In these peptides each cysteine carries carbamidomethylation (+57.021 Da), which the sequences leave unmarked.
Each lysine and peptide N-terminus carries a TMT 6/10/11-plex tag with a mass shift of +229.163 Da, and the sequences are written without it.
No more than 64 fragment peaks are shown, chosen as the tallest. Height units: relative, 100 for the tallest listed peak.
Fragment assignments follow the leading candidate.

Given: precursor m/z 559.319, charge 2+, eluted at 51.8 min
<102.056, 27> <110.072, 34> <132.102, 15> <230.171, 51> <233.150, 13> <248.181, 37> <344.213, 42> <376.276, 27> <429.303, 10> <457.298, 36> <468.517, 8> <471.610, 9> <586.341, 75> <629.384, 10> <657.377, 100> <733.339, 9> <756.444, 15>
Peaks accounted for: 132.102: y1+, 233.150: y2+, 344.213: b1+, 457.298: b2+, 586.341: b3+, 657.377: b4+, 756.444: b5+, 429.303: a2+, 629.384: a4+, 102.056: imm(E), 230.171: cleaved tag
Likeliest peptide: NLEAVETL [highly likely, 90%]
Modified residues: only the fixed ones; Formula: C46[13C]4H85N10[15N]O17; Explained intensity: 76%; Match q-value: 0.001; Termini: one end was not made by the enzyme; Order not fixed by the main ion series: none

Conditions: Sampled organism(s): Danio rerio. Sample details: material: liver; time: 21 days exposure. enzyme=trypsin. The experiment used Q Exactive as its mass spectrometer.